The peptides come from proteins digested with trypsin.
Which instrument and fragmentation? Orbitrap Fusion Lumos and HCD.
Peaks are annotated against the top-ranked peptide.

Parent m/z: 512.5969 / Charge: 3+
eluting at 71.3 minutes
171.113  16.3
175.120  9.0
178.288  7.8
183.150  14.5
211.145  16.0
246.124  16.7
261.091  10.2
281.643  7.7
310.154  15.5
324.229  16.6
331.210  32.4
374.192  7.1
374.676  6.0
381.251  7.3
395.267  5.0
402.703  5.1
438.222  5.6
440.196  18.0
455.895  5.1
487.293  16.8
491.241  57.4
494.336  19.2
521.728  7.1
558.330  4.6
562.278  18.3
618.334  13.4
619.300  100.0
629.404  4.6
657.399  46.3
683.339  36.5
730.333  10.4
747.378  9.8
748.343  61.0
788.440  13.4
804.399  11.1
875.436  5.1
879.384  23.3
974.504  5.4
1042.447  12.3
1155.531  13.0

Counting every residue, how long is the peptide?
Number of residues: 14.

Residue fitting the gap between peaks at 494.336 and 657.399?
A difference of 163.063 is observed; it matches tyrosine (Y), residue mass 163.063.

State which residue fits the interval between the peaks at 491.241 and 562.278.
A difference of 71.037 is observed; it matches alanine (A), residue mass 71.037.

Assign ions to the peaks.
{"171.113": "b2", "175.120": "y1", "183.150": "internal PI-CO", "211.145": "internal PI", "246.124": "y4^2", "261.091": "internal ME", "281.643": "y5^2", "310.154": "y6^2", "324.229": "internal PIL", "331.210": "y3", "374.676": "y7^2", "381.251": "b4", "395.267": "internal APIL", "440.196": "y8^2", "455.895": "y12^3", "487.293": "internal PILY", "491.241": "y4", "494.336": "b5", "521.728": "y9^2", "562.278": "y5", "618.334": "internal PILYM", "619.300": "y6", "629.404": "a6", "657.399": "b6", "683.339": "y12^2", "730.333": "y7-H2O", "747.378": "internal PILYME", "748.343": "y7", "788.440": "b7", "879.384": "y8", "974.504": "b9", "1042.447": "y9", "1155.531": "y10"}

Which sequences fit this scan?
{"VAPILYMEGAC[Carbamidomethyl]GVR": "secure"}